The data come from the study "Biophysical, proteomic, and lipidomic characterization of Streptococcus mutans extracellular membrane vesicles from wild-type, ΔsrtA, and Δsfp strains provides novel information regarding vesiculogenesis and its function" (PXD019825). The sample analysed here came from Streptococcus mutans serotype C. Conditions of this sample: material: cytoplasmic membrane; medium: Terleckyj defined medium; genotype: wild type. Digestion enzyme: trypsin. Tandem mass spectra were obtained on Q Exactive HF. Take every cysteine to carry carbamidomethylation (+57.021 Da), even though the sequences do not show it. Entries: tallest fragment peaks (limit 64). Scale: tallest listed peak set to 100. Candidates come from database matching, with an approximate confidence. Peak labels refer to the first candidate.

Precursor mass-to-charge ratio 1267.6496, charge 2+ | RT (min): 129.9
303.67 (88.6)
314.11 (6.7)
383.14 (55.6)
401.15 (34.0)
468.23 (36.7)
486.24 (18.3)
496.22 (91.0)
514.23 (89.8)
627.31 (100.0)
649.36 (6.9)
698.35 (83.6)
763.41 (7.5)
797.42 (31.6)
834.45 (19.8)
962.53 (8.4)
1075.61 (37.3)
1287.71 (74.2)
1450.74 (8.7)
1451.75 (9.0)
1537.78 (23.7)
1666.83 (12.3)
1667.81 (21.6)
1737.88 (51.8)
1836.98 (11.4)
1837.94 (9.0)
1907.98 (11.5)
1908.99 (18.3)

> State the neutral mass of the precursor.
2533.285 Da, from (m/z − 1.00728) × 2.

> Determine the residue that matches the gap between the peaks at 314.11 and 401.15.
The gap equals 87.04 and corresponds to serine (S), which has a residue mass of 87.03.

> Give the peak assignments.
649.36 y5
763.41 y6
834.45 y7
962.53 y8
1075.61 y9
1287.71 y11
1450.74 y12
1537.78 y13
1666.83 y14
1737.88 y15
1907.98 y17
314.11 b3
401.15 b4
514.23 b5
627.31 b6
698.35 b7
797.42 b8
383.14 b4-H2O
496.22 b5-H2O
486.24 a5
1451.75 y12 isotope
1908.99 y17 isotope

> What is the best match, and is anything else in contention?
#1 (-17.03)-QMASILAVAESYPDLKANQNFLK (99%)

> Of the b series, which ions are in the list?
b3, b4, b5, b6, b7 and b8.

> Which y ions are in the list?
y5, y6, y7, y8, y9, y11, y12, y13, y14, y15 and y17.

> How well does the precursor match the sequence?
The calculated value is m/z 1267.6516, and the resulting error is -1.6 ppm.